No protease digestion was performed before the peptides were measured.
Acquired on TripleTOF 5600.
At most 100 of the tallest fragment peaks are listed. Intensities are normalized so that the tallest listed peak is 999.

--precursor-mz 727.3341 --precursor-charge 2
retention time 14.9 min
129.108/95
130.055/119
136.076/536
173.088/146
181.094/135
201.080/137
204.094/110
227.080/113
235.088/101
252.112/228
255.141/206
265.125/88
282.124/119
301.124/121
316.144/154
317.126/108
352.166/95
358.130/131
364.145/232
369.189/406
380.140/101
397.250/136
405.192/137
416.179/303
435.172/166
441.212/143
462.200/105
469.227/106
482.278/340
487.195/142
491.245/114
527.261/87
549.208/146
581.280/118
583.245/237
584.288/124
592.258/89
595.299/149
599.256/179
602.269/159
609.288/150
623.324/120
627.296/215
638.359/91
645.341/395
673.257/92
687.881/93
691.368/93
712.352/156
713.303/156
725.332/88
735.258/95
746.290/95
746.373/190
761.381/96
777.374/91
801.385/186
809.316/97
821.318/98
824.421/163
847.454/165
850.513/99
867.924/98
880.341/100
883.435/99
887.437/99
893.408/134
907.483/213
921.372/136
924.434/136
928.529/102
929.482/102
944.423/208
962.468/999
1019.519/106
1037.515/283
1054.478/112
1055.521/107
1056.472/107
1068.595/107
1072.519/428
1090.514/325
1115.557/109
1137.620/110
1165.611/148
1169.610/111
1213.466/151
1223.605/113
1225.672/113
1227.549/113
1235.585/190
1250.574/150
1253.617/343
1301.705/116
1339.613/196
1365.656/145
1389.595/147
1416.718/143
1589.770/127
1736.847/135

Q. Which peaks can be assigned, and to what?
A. 255.141 (y2 +HV) | 369.189 (y3 +N) | 482.278 (y4 +I) | 645.341 (y5 +Y) | 746.373 (y6 +T) | 962.468 (y8 +DT) | 1090.514 (y9 +Q) | 627.296 (y10(2+) +Y) | 364.145 (b3 +AEY) | 809.316 (b7) | 352.166 (y3-17) | 1072.519 (y9-18) | 1235.585 (y10-18) | 136.076 (immonium Y)

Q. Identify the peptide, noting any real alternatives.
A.
- AEYQDTTYINHV 0.99

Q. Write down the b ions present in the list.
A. b3 and b7.

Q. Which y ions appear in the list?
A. y2, y3, y4, y5, y6, y8, y9 and y10.